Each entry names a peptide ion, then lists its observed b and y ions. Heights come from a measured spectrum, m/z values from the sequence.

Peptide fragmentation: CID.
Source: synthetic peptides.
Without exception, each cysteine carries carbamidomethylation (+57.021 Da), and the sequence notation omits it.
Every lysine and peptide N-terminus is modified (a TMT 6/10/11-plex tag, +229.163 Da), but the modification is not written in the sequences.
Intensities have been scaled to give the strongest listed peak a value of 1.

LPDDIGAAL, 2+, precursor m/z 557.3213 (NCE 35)
203.139; 0.308 [y2],
331.198; 0.077 [y4],
343.254; 0.154 [b1],
444.282; 0.462 [y5],
771.388; 0.231 [y8],
783.445; 0.231 [b5],
840.466; 0.154 [b6],
911.504; 1.000 [b7],
982.541; 0.231 [b8]

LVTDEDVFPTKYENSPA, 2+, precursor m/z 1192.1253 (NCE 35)
343.254; 0.090 [b1],
388.183; 0.020 [y4],
442.323; 0.100 [b2],
517.225; 0.010 [y5],
543.370; 0.080 [b3],
569.801; 0.030 [y8++],
618.327; 0.020 [y9++],
658.397; 0.540 [b4],
680.289; 0.020 [y6],
741.396; 0.030 [y11++],
787.440; 0.170 [b5],
798.909; 0.040 [y12++],
852.485; 0.190 [b11++],
863.430; 0.060 [y13++],
902.467; 0.830 [b6],
920.944; 0.080 [y14++],
934.016; 0.220 [b12++],
971.468; 0.040 [y15++],
998.538; 0.420 [b13++],
1001.535; 0.560 [b7],
1021.002; 0.110 [y16++],
1037.547; 0.130 [y7],
1055.559; 0.630 [b14++],
1099.075; 1.000 [b15++],
1138.594; 0.330 [y8],
1147.601; 0.340 [b16++],
1148.604; 0.730 [b8],
1235.647; 0.680 [y9],
1245.656; 0.040 [b9],
1346.704; 0.040 [b10],
1382.715; 0.290 [y10],
1481.784; 0.290 [y11],
1596.811; 0.060 [y12],
1703.962; 0.040 [b11],
1725.853; 0.170 [y13],
1840.880; 0.040 [y14],
1941.928; 0.060 [y15],
1996.068; 0.010 [b13]

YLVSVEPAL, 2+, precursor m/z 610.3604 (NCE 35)
203.139; 0.020 [y2],
300.192; 0.520 [y3],
393.234; 0.020 [b1],
429.234; 0.080 [y4],
506.318; 0.030 [b2],
528.303; 0.020 [y5],
605.386; 0.010 [b3],
692.418; 0.020 [b4],
791.486; 0.150 [b5],
920.529; 1.000 [b6],
1088.619; 0.020 [b8]